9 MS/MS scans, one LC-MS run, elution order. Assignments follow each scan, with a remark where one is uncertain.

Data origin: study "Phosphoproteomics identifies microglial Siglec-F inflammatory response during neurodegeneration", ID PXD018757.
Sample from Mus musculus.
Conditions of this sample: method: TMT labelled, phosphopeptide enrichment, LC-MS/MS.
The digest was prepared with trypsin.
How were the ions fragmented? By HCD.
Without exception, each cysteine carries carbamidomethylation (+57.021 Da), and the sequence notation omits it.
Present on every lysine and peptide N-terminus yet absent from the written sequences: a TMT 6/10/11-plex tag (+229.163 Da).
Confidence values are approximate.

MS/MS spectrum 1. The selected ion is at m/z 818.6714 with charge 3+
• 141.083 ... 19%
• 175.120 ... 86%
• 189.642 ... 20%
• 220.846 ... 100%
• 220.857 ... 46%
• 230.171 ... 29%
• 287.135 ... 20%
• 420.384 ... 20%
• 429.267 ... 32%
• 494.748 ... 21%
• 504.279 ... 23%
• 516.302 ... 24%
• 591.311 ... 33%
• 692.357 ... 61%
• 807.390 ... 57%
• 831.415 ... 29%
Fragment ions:
| m/z | ion |
|---|---|
| 175.120 | y1 |
| 504.279 | y4 |
| 591.311 | y5 |
| 692.357 | y6 |
| 807.390 | y7 |
| 429.267 | b2 |
| 516.302 | b3 |
| 831.415 | b7 |
| 287.135 | y2-NH3 |
| 230.171 | cleaved tag |
Leading candidate: AQSNGSGNGSDS(ph)EM(ox)DTSSLER
Match probability: 50%
Other contenders: AQSNGSGNGS(ph)DSEM(ox)DTSSLER (35%)
These differ only in where the modification sits.
Protein's organism: Mus musculus

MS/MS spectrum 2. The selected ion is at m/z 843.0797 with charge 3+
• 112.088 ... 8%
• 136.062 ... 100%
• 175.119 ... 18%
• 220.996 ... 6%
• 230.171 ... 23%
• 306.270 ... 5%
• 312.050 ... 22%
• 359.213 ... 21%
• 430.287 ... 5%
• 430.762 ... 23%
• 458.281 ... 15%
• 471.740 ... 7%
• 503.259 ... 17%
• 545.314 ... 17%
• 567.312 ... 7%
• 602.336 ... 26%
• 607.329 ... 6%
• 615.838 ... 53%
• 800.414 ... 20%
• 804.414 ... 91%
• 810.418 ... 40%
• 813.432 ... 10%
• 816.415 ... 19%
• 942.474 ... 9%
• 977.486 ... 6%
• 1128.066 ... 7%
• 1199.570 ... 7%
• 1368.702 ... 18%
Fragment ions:
| m/z | ion |
|---|---|
| 175.119 | y1 |
| 503.259 | y5 |
| 430.762 | y6++ |
| 567.312 | y9++ |
| 615.838 | y10++ |
| 359.213 | b1 |
| 458.281 | b2 |
| 545.314 | b3 |
| 602.336 | b4 |
| 813.432 | b6 |
| 942.474 | b7 |
| 607.329 | y10-NH3++ |
| 1199.570 | b10-H3PO4 |
| 1128.066 | b19-H3PO4++ |
| 430.287 | a2 |
| 810.418 | precursor-H3PO4+++ |
| 112.088 | Imm-R-NH3 |
| 230.171 | cleaved tag |
Leading candidate: EVSGPNETSS(ph)PGSEKPSGSR
Match probability: 70%
Other contenders: EVSGPNETS(ph)SPGSEKPSGSR (15%); EVSGPNET(ph)SSPGSEKPSGSR (10%)
These differ only in where the modification sits.
Protein's organism: Mus musculus

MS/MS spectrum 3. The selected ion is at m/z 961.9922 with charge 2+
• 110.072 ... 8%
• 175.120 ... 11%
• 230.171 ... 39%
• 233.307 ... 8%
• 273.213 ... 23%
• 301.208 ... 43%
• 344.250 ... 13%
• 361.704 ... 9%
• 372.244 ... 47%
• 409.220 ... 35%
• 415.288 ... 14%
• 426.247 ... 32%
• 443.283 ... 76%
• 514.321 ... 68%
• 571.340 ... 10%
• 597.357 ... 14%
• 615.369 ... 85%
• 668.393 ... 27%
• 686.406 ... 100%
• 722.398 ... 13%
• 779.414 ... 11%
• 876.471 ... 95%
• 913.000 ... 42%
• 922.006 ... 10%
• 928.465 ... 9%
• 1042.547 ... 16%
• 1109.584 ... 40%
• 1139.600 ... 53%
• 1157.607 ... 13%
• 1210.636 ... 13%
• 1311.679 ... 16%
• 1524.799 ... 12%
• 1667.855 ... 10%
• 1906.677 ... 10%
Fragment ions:
| m/z | ion |
|---|---|
| 175.120 | y1 |
| 426.247 | y4 |
| 722.398 | y7 |
| 779.414 | y8 |
| 876.471 | y9 |
| 301.208 | b1 |
| 372.244 | b2 |
| 443.283 | b3 |
| 514.321 | b4 |
| 615.369 | b5 |
| 686.406 | b6 |
| 409.220 | y4-NH3 |
| 1042.547 | y11-H3PO4 |
| 1139.600 | y12-H3PO4 |
| 1210.636 | y13-H3PO4 |
| 1311.679 | y14-H3PO4 |
| 1524.799 | y17-H3PO4 |
| 597.357 | b5-H2O |
| 668.393 | b6-H2O |
| 273.213 | a1 |
| 344.250 | a2 |
| 415.288 | a3 |
| 913.000 | precursor-H3PO4++ |
| 230.171 | cleaved tag |
Leading candidate: AAAATAPPS(ph)PGPAQPGPR
Match probability: 99%
Other contenders: nothing close
Modified residues: phosphorylation on S9
Share of listed intensity explained: 88%
Protein's organism: Mus musculus
Residues the ladder does not order: P7-S9, P12-Q14, P15-P17

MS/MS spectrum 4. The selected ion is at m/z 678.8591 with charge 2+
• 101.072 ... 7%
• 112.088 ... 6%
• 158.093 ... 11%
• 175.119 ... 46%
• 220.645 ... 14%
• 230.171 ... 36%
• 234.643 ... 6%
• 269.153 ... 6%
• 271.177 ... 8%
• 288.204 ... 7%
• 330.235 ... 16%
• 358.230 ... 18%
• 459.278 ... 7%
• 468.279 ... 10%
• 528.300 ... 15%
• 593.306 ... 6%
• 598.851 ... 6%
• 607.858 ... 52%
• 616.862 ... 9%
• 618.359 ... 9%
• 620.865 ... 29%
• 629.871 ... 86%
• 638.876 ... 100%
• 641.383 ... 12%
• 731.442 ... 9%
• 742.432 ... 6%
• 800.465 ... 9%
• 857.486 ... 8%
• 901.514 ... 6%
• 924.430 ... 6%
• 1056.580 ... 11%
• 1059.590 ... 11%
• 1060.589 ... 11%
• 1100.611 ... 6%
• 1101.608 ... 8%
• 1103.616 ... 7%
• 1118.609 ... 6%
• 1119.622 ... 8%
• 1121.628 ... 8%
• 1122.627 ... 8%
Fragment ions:
| m/z | ion |
|---|---|
| 175.119 | y1 |
| 288.204 | y2 |
| 618.359 | y5 |
| 731.442 | y6 |
| 358.230 | b1 |
| 459.278 | b2 |
| 158.093 | y1-NH3 |
| 271.177 | y2-NH3 |
| 800.465 | y7-H3PO4 |
| 901.514 | y8-H3PO4 |
| 528.300 | b3-H3PO4 |
| 641.383 | b4-H3PO4 |
| 742.432 | b5-H3PO4 |
| 330.235 | a1 |
| 629.871 | precursor-H3PO4++ |
| 101.072 | Imm-Q |
| 112.088 | Imm-R-NH3 |
| 230.171 | cleaved tag |
Leading candidate: QTS(ph)ITQTIR
Match probability: 99%
Other contenders: nothing close
Modified residues: phosphorylation on S3
Share of listed intensity explained: 48%
Protein's organism: Mus musculus
Residues the ladder does not order: T5-T7

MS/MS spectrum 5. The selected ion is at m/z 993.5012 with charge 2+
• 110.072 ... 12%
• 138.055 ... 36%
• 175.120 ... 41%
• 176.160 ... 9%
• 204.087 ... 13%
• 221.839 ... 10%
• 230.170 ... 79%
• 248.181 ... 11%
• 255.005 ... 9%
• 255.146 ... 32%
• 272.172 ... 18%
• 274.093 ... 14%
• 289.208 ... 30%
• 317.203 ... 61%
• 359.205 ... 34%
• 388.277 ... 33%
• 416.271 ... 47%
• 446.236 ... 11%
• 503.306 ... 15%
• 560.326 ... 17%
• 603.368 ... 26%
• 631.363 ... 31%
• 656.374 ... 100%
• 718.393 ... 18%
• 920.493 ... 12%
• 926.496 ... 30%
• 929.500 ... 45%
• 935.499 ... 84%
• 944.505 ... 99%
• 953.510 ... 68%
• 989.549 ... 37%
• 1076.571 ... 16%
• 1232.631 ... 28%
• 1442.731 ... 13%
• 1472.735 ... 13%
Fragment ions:
| m/z | ion |
|---|---|
| 175.120 | y1 |
| 272.172 | y2 |
| 359.205 | y3 |
| 446.236 | y4 |
| 656.374 | y6 |
| 317.203 | b1 |
| 416.271 | b2 |
| 503.306 | b3 |
| 560.326 | b4 |
| 631.363 | b5 |
| 718.393 | b6 |
| 989.549 | b9 |
| 255.146 | y2-NH3 |
| 1472.735 | y16-H3PO4 |
| 1232.631 | b12-H3PO4 |
| 289.208 | a1 |
| 388.277 | a2 |
| 603.368 | a5 |
| 944.505 | precursor-H3PO4++ |
| 230.170 | cleaved tag |
Leading candidate: SVSGASTGLSSS(ph)PLSSPR
Match probability: 85%
Other contenders: SVSGASTGLSS(ph)SPLSSPR (10%)
These differ only in where the modification sits.
Modified residues: phosphorylation on S12
Share of listed intensity explained: 67%
Protein's organism: Mus musculus
Residues the ladder does not order: T7-L9, S10-S12, P13-L14

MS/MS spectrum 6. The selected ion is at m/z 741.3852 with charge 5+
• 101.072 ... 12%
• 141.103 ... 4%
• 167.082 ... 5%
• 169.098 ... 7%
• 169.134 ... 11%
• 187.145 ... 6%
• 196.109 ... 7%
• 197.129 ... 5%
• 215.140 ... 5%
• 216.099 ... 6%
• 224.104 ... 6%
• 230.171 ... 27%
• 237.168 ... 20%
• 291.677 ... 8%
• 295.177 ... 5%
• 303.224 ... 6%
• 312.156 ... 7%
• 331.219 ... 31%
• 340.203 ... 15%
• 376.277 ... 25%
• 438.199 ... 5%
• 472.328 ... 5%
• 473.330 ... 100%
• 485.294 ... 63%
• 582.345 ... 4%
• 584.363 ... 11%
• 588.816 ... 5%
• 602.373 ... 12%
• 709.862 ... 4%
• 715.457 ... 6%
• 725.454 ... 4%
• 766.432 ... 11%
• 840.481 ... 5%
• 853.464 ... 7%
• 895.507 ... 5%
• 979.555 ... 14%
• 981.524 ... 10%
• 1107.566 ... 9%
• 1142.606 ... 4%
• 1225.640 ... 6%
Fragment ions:
| m/z | ion |
|---|---|
| 376.277 | y1 |
| 473.330 | y2 |
| 237.168 | y2++ |
| 602.373 | y3 |
| 715.457 | y4 |
| 895.507 | y12++ |
| 979.555 | y14++ |
| 331.219 | b1 |
| 485.294 | b3 |
| 582.345 | b4 |
| 766.432 | b6 |
| 853.464 | b7 |
| 981.524 | b8 |
| 584.363 | y3-H2O |
| 1142.606 | y17-H2O++ |
| 1107.566 | b10-H3PO4 |
| 303.224 | a1 |
| 141.103 | internal-PA-CO |
| 169.098 | internal-PA |
| 169.134 | internal-PV-CO |
| 187.145 | internal-TL-CO |
| 197.129 | internal-PV |
| 215.140 | internal-TL |
| 216.099 | internal-SQ |
| 312.156 | internal-PVD |
| 725.454 | internal-PAAQK |
| 840.481 | internal-PAAQKD |
| 101.072 | Imm-Q |
| 230.171 | cleaved tag |
Leading candidate: TPGPPSSQGS(ph)PVDTQPAAQKDSSQTLEPK
Match probability: 85%
Other contenders: nothing close
Modified residues: phosphorylation on S10
Share of listed intensity explained: 86%
Protein's organism: Mus musculus
Residues the ladder does not order: P2-G3, P5-S6, G9-Q15, P16-A17, A18-T25

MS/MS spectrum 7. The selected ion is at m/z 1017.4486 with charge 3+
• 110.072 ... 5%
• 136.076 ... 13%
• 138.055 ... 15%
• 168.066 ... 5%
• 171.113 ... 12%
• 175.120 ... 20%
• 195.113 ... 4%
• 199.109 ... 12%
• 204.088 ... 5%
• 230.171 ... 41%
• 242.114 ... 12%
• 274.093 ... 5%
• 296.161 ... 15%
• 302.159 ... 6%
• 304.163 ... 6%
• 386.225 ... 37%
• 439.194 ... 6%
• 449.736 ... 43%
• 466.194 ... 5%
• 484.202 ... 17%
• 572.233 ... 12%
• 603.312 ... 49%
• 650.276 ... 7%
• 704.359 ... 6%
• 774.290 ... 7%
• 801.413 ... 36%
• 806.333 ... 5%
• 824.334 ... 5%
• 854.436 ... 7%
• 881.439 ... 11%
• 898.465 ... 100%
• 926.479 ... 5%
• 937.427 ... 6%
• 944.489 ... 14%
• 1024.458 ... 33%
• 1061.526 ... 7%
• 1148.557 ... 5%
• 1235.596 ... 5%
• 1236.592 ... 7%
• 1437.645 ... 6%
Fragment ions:
| m/z | ion |
|---|---|
| 175.120 | y1 |
| 304.163 | y2 |
| 603.312 | y5 |
| 302.159 | y5++ |
| 704.359 | y6 |
| 801.413 | y7 |
| 898.465 | y8 |
| 449.736 | y8++ |
| 1061.526 | y9 |
| 1148.557 | y10 |
| 1235.596 | y11 |
| 1437.645 | y13 |
| 484.202 | b2 |
| 881.439 | y8-NH3 |
| 386.225 | b2-H3PO4 |
| 466.194 | b2-H2O |
| 650.276 | b4-H2O |
| 824.334 | b6-H2O |
| 937.427 | b7-H2O |
| 944.489 | b8-H3PO4 |
| 1024.458 | b8-H2O |
| 171.113 | internal-PT-CO |
| 195.113 | internal-PP |
| 199.109 | internal-PT |
| 242.114 | internal-SPG |
| 296.161 | internal-PPT |
| 136.076 | Imm-Y |
| 230.171 | cleaved tag |
| 1236.592 | y11 isotope |
Leading candidate: SS(ph)PSSSLSPGSGGTDSDSSYPPTPTTER
Match probability: 65%
Other contenders: S(ph)SPSSSLSPGSGGTDSDSSYPPTPTTER (25%)
These differ only in where the modification sits.
Protein's organism: Mus musculus

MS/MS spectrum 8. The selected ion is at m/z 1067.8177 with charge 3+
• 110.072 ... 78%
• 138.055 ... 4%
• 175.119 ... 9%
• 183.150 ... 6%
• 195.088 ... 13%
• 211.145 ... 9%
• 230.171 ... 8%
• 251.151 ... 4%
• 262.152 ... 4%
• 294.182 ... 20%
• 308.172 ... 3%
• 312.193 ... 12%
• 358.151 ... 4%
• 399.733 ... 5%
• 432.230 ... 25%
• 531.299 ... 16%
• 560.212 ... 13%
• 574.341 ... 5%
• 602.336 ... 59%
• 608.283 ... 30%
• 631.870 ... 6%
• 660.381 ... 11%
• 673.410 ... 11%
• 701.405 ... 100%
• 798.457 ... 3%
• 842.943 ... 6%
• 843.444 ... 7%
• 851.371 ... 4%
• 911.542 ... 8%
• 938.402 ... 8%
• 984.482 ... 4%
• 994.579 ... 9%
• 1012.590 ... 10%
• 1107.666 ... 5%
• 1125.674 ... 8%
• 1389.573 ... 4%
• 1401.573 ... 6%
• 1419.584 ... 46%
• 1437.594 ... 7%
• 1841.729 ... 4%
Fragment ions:
| m/z | ion |
|---|---|
| 175.119 | y1 |
| 262.152 | y2 |
| 608.283 | y5 |
| 851.371 | y8 |
| 938.402 | y9 |
| 432.230 | b2 |
| 531.299 | b3 |
| 602.336 | b4 |
| 701.405 | b5 |
| 798.457 | b6 |
| 911.542 | b7 |
| 1012.590 | b8 |
| 1125.674 | b9 |
| 631.870 | b10++ |
| 660.381 | b11++ |
| 842.943 | b14++ |
| 1419.584 | y14-H3PO4 |
| 1841.729 | y18-H3PO4 |
| 994.579 | b8-H2O |
| 1107.666 | b9-H2O |
| 574.341 | a4 |
| 673.410 | a5 |
| 183.150 | internal-PL-CO |
| 195.088 | internal-HG |
| 211.145 | internal-PL |
| 251.151 | internal-LH |
| 294.182 | internal-PLT-H2O |
| 308.172 | internal-LHG |
| 312.193 | internal-PLT |
| 358.151 | internal-HGY |
| 110.072 | Imm-H |
| 230.171 | cleaved tag |
| 843.444 | b14++ isotope |
Leading candidate: SDVAVPLTLHGYSDPGS(ph)EESGADCSVSR
Match probability: 90%
Other contenders: nothing close
Modified residues: phosphorylation on S17
Share of listed intensity explained: 93%
Protein's organism: Mus musculus
Residues the ladder does not order: S1-D2, Y12-D14, P15-E19, G21-D23, C24-V26

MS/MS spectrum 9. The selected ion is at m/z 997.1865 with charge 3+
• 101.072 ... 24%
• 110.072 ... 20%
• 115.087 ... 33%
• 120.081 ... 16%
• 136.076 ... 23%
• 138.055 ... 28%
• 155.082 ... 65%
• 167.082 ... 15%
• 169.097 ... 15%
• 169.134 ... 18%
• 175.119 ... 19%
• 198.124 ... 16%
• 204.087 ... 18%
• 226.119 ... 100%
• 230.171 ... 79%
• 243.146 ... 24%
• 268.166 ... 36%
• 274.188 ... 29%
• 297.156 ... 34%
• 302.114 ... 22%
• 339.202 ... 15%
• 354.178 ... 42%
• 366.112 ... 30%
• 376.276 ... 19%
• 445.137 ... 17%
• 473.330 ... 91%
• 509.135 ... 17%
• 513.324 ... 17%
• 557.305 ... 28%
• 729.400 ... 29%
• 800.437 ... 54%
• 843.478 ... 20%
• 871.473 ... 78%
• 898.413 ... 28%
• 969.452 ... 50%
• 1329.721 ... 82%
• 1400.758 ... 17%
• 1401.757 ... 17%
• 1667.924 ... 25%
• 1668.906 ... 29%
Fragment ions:
| m/z | ion |
|---|---|
| 175.119 | y1 |
| 274.188 | y2 |
| 557.305 | y5 |
| 1329.721 | y12 |
| 1400.758 | y13 |
| 1667.924 | y16 |
| 898.413 | b6 |
| 969.452 | b7 |
| 513.324 | b3-H3PO4 |
| 729.400 | b5-H3PO4 |
| 800.437 | b6-H3PO4 |
| 871.473 | b7-H3PO4 |
| 268.166 | internal-PGL |
| 297.156 | internal-APQ |
| 339.202 | internal-PGLA |
| 354.178 | internal-PQQ |
| 101.072 | Imm-Q |
| 136.076 | Imm-Y |
| 230.171 | cleaved tag |
| 1401.757 | y13 isotope |
Leading candidate: TLS(ph)SEAAPQQPGLAPQAYSLIGPEVR
Match probability: 60%
Other contenders: TLSS(ph)EAAPQQPGLAPQAYSLIGPEVR (20%); T(ph)LSSEAAPQQPGLAPQAYSLIGPEVR (5%)
These differ only in where the modification sits.
Protein's organism: Mus musculus